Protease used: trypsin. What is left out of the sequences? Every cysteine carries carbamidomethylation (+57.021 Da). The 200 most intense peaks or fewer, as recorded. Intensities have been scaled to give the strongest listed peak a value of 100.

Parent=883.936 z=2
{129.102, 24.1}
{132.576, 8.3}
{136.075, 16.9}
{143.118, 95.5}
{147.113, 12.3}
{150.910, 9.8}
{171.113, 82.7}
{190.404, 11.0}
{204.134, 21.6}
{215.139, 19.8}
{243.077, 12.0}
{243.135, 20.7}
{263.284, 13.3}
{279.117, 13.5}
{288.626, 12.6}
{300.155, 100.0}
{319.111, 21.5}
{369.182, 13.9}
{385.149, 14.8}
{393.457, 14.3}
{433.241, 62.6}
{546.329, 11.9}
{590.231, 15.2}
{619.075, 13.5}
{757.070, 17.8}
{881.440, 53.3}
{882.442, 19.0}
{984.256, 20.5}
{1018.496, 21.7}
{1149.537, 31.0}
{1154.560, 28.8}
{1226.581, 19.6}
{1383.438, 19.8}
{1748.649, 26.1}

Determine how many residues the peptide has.
Its length is 16 residues.

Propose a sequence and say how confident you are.
AVEIEASWGDYITQGK (confidence 99%)

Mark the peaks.
129.102 = y1-H2O, 136.075 = Y immonium, 143.118 = a2, 147.113 = y1, 171.113 = b2, 204.134 = y2, 215.139 = internal IT, 243.135 = internal EI, 300.155 = b3, 433.241 = y4, 546.329 = y5, 881.440 = y8, 882.442 = y8 13C

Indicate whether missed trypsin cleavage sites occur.
There are none.

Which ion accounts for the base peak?
The ion b3 gives the peak at m/z 300.155; it corresponds to the first 3 residues (AVE), charge 1+.

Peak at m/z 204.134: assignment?
m/z 204.134 is y2: the last 2 residues (GK), charge 1+.